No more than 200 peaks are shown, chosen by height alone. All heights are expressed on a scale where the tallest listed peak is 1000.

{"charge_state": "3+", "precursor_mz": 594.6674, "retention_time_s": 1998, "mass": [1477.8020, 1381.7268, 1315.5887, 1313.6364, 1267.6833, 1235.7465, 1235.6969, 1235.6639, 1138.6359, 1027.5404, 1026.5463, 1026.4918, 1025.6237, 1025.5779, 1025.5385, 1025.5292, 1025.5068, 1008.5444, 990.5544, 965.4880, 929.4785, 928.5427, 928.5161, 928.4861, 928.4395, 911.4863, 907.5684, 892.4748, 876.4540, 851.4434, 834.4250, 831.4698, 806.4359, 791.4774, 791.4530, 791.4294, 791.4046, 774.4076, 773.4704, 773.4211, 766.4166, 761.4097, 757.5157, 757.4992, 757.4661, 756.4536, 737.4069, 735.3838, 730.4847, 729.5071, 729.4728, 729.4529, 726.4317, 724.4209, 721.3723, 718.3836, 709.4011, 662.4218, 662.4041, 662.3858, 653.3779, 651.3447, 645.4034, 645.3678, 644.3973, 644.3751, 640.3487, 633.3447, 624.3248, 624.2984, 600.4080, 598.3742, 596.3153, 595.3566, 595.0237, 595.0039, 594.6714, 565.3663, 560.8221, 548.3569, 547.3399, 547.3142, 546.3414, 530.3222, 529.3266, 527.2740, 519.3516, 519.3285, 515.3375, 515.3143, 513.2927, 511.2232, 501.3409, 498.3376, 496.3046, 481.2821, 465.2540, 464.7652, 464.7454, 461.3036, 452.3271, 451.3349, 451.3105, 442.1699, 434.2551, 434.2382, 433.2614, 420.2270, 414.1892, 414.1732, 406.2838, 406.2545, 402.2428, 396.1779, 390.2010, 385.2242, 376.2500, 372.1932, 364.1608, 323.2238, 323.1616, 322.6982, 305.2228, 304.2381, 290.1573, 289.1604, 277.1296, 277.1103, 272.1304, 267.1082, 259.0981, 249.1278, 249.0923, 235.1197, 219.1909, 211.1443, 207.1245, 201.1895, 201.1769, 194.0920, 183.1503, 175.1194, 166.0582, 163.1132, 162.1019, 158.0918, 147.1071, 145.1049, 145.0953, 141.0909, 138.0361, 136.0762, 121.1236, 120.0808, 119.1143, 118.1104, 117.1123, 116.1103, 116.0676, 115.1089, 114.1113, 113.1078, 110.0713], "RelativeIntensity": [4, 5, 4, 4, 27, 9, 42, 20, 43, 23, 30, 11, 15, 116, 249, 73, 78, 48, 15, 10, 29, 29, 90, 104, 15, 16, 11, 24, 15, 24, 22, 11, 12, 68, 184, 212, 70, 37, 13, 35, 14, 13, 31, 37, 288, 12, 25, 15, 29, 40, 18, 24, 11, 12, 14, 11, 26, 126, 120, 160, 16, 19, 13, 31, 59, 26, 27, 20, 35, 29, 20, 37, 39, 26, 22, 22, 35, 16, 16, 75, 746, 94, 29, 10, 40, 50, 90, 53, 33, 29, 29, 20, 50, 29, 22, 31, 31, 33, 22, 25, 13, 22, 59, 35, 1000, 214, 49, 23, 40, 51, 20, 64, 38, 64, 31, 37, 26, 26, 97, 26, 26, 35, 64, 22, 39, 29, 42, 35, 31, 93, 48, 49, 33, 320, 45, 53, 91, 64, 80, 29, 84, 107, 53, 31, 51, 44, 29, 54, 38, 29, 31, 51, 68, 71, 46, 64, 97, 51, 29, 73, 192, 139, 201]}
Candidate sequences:
1. (+304.21)-EIPLPHEFLLNR (50%)
2. (+304.21)-EIPLPHEFILNR (50%)
The I/L forms fit the peaks equally well.
Neutral mass: 1780.980 Da
Peak labels (best match): 434.26 b1 | 547.34 b2 | 235.12 int PH | 757.47 b4 | 1025.54 y8 | 791.43 y6 | 110.07 immonium H | 114.11 reporter | 113.11 reporter | 662.40 y5 | 175.12 y1 | 928.49 y7 | 117.11 reporter | 364.16 int PHE | 267.11 int HE | 207.12 int PH-CO | 519.35 a2 | 183.15 int IP-CO | 115.11 reporter | 118.11 reporter | 406.25 a1 | 644.40 b3 | 211.14 int IP | 116.11 reporter | 414.17 int HEF | 1008.54 y8-NH3 | 119.11 reporter | 158.09 y1-NH3 | 1138.64 y9 | 1235.70 y10 | 529.33 b2-H2O | 402.24 y3 | 385.22 y3-NH3 | 774.41 y6-NH3 | 773.42 y6-H2O | 594.67 precursor+++ | 464.77 y7++ | 515.34 y4 | 645.37 y5-NH3 | 272.13 y2-NH3 | 390.20 int EFL | 289.16 y2 | 513.29 y8++ | 929.48 y7 M+1 | 1267.68 b8 | 372.19 int EFL-H2O | 737.41 int PHEFLL | 496.30 b6++ | 595.00 precursor+++ M+1 | 511.22 int PHEF | 729.47 a4 | 911.49 y7-NH3 | 560.82 b7++ | 721.37 int PLPHEF | 645.40 b3 M+1 | 530.32 b2-H2O M+1

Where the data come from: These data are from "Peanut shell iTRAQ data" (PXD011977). Sampled organism(s): Arachis hypogaea. Sample conditions: run type: fraction series; material: shell; extract: high-pH reversed-phase peptide fraction; itraq channels: mixed treatment conditions. Cleavage enzyme: trypsin. Spectrometer: TripleTOF 5600.